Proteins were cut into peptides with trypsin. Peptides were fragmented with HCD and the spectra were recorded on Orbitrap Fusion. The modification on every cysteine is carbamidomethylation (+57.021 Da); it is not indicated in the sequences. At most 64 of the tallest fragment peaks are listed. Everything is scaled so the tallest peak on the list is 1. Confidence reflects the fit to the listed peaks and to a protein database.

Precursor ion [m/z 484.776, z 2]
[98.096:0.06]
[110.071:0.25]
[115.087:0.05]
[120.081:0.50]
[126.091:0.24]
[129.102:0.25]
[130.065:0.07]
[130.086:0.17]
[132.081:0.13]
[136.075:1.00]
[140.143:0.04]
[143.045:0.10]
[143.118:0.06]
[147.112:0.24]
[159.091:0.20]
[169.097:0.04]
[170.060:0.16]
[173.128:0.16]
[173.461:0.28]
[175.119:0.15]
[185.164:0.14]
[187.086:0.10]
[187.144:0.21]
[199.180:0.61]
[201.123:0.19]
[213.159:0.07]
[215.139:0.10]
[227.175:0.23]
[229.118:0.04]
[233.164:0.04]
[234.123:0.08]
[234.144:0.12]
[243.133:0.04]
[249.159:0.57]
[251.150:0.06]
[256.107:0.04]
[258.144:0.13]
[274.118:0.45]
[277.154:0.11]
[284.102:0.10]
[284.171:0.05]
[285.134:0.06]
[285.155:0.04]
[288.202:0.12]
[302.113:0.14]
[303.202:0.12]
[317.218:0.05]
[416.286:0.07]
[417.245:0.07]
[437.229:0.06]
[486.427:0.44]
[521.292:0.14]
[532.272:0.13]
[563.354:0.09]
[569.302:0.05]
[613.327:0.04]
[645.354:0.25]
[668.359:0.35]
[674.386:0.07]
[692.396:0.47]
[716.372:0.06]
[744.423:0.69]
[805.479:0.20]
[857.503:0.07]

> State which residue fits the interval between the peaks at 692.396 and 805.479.
The gap equals 113.083 and corresponds to leucine or isoleucine (L/I), which has a residue mass of 113.084.

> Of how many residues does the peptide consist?
It has 8 residues.

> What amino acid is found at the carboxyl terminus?
The residue is lysine (K).

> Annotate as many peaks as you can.
* 120.08 = F immonium
* 129.10 = y(1)-H2O
* 130.09 = y(1)-NH3
* 136.08 = Y immonium
* 147.11 = y(1)
* 249.16 = a(2)
* 277.15 = b(2)
* 303.20 = y(3)
* 416.29 = y(4)
* 417.25 = int FLGV
* 563.35 = y(5)
* 674.39 = y(6)-H2O
* 692.40 = y(6)
* 805.48 = y(7)

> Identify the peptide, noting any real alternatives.
YLEFLGVK
Reliability: high

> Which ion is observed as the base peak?
That peak, m/z 136.075, is Y immonium: the immonium ion of tyrosine.